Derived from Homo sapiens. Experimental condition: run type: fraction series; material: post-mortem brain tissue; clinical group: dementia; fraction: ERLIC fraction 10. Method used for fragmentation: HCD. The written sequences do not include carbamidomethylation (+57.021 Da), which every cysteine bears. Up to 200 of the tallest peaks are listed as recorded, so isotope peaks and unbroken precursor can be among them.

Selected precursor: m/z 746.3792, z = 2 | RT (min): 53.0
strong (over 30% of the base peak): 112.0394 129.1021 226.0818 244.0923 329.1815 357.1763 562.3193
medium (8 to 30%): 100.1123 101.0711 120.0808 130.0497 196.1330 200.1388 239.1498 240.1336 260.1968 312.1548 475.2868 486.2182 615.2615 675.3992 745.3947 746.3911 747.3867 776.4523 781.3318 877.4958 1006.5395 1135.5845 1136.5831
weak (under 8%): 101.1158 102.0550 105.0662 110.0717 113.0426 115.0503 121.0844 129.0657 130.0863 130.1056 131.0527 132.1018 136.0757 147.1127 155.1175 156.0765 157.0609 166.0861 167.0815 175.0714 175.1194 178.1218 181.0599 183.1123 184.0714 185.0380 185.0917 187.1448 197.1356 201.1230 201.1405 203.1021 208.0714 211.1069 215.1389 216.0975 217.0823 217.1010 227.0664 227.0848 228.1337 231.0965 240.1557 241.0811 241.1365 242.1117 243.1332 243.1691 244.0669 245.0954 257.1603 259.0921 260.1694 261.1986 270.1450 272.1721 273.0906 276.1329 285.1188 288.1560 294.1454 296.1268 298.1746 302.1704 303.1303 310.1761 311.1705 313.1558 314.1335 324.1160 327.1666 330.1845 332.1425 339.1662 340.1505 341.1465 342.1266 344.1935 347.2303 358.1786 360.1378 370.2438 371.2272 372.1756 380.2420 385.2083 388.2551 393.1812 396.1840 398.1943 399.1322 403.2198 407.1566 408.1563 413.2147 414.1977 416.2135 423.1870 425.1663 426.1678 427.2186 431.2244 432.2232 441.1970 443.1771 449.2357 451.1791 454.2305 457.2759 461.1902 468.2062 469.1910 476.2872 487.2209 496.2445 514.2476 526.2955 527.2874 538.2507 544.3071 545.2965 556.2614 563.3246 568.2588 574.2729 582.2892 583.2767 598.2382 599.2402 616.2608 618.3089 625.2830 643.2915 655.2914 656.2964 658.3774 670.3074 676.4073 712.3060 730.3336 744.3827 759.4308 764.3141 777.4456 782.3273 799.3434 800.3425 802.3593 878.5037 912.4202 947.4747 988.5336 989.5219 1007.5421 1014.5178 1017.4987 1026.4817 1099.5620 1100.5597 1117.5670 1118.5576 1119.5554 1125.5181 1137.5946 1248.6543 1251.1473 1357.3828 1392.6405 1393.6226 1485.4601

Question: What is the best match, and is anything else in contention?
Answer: [Acetyl]-SNIEETTISSQKI
Match probability: 99%

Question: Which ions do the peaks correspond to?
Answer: b2-H2O at 226.0818, b3 at 357.1763, a3 at 329.1815, b2 at 244.0923, y5 at 562.3193, y2 at 260.1968, y10 at 1135.5845, b4 at 486.2182, y4 at 475.2868, int(NI-CO) at 200.1388, y8 at 877.4958, y9 at 1006.5395, y10 M+1 at 1136.5831, Q immonium at 101.0711, b1 at 130.0497, y7 at 776.4523, y6 at 675.3992, b5 at 615.2615, int(IE) at 243.1332, b2-H2O M+1 at 227.0848, y9 M+1 at 1007.5421, y5 M+1 at 563.3246, y10-H2O at 1117.5670, a2 at 216.0975, y3-NH3 at 371.2272, b3 M+1 at 358.1786, int(TI) at 215.1389, b4-NH3 at 469.1910, a1 at 102.0550, int(QK) at 257.1603, int(IS-H2O) at 183.1123, a3 M+1 at 330.1845, y3 at 388.2551, int(EE) at 259.0921, y8 M+1 at 878.5037, int(SQK) at 344.1935, y9-H2O at 988.5336, int(SSQ) at 303.1303, b4 M+1 at 487.2209, b7-H2O at 799.3434, y3-H2O at 370.2438, int(NI) at 228.1337, int(ETT-H2O) at 314.1335, b3-NH3 at 340.1505, int(IEE) at 372.1756, int(EET-H2O) at 342.1266, y2 M+1 at 261.1986, y5-H2O at 544.3071, b3-H2O at 339.1662, y4 M+1 at 476.2872, int(EE-H2O) at 241.0811, b5-NH3 at 598.2382, int(SSQK) at 431.2244, int(IS) at 201.1230, b2 M+1 at 245.0954, int(SSQ-H2O) at 285.1188, int(EET) at 360.1378, y5-NH3 at 545.2965, y2-NH3 at 243.1691, b4-H2O at 468.2062, int(EETT) at 461.1902, y10 M+2 at 1137.5946, y1 at 132.1018, int(TT-H2O) at 185.0917, y9-NH3 at 989.5219, int(TI-CO) at 187.1448, y6 M+1 at 676.4073, y7-NH3 at 759.4308, int(SS) at 175.0714, y4-H2O at 457.2759, int(SS-H2O) at 157.0609, int(ISS-H2O) at 270.1450, b5 M+1 at 616.2608, int(TIS) at 302.1704, int(ISSQ) at 416.2135, int(ETT) at 332.1425, int(ET) at 231.0965, b2-NH3 at 227.0664, int(TTIS) at 403.2198, b7-H2O M+1 at 800.3425, y6-NH3 at 658.3774, a2 M+1 at 217.1010, int(NI-CO) M+1 at 201.1405, b5-NH3 M+1 at 599.2402, int(TT) at 203.1021, b1 M+1 at 131.0527, int(ISS) at 288.1560

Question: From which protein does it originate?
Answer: Alpha-internexin (INA, Q16352), residues 487 to 499.

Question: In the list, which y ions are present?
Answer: y1, y2, y3, y4, y5, y6, y7, y8, y9 and y10.